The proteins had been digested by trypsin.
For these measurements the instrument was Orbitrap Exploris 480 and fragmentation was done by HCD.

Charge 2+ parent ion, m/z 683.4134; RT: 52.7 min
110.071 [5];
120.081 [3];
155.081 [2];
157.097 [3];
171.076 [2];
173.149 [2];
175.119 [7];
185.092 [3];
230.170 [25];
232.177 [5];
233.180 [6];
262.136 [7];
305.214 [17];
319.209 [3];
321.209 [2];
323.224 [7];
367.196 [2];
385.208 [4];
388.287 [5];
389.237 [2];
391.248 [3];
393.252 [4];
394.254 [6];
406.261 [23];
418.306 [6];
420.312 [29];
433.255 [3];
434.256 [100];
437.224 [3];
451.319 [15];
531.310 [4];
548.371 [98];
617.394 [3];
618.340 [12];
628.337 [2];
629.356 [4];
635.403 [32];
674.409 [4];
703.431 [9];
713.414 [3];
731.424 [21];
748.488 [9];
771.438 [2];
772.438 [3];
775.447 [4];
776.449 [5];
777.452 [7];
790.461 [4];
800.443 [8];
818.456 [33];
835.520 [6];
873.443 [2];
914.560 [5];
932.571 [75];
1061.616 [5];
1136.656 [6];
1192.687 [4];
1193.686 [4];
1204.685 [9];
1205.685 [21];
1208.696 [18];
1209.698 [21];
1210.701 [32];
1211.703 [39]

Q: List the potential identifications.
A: (+304.21)-EPSLSPK(+304.21) - 99%

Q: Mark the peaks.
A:
mz,ion
157.097,int. PS-CO
185.092,int. PS
305.214,cleaved tag
385.208,int. PSLS
406.261,a1
434.256,b1
451.319,y1
531.310,b2
548.371,y2
617.394,y3-H2O
618.340,b3
635.403,y3
674.409,parent-H2O^2+
703.431,a4
713.414,b4-H2O
731.424,b4
748.488,y4
790.461,a5
800.443,b5-H2O
818.456,b5
835.520,y5
914.560,y6-H2O
932.571,y6

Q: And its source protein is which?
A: Complement decay-accelerating factor (CD55, P08174), residues 136 to 142.